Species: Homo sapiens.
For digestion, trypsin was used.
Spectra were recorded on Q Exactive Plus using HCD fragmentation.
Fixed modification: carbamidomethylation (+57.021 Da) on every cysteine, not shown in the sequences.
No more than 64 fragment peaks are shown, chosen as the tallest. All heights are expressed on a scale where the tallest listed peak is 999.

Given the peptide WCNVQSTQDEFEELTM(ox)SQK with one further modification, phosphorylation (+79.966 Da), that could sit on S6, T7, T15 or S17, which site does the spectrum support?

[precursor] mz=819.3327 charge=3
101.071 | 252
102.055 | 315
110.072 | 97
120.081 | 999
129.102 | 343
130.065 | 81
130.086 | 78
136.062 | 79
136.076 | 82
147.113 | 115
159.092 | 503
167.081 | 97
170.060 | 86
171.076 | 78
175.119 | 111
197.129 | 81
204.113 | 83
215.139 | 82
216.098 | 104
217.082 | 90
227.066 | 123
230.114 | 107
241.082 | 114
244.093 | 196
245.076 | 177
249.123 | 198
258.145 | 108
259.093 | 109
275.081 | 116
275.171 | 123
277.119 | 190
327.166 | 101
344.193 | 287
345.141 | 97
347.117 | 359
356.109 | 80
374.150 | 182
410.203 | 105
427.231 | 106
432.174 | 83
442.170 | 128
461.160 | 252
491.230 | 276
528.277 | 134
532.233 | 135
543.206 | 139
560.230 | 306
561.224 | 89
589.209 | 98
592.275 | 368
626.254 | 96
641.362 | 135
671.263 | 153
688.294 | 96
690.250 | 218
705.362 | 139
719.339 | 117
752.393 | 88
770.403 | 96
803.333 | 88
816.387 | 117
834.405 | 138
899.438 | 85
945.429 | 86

It sits on S17: WCNVQSTQDEFEELTM(ox)S(ph)QK. The assignment to S17 agrees with y3 at 442.170 and y4 at 589.209, while the assignment to T15 does not. ion(s): y3 at 442.170, y4 at 589.209 and y5 at 690.250 | fits: S17 | does not fit: T7. Modification at S17 explains y3 at 442.170, y4 at 589.209 and y5 at 690.250; modification at S6 does not.

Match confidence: very strong
Matched peaks: 101.071 imm. Q, 102.055 imm. E, 120.081 imm. F, 129.102 y1-H2O, 130.086 y1-NH3, 147.113 y1, 159.092 imm. W, 197.129 int. LT-H2O, 215.139 int. LT, 216.098 int. QS, 217.082 int. DE-CO, 227.066 int. DE-H2O, 230.114 int. TQ, 241.082 int. EE-H2O, 244.093 int. QD, 245.076 int. DE, 249.123 int. EF-CO, 258.145 y2-NH3, 259.093 int. EE, 275.081 int. CN, 275.171 y2, 277.119 int. EF, 344.193 y3-H3PO4, 345.141 int. TQD, 347.117 b2, 374.150 int. CNV, 432.174 int. STQD, 442.170 y3, 461.160 b3, 491.230 y4-H3PO4, 532.233 a4, 543.206 b4-NH3, 560.230 b4, 589.209 y4, 592.275 y5-H3PO4, 626.254 y5-CH4SO, 671.263 b5-NH3, 688.294 b5, 690.250 y5, 705.362 y6-H3PO4, 803.333 y6, 834.405 y7-H3PO4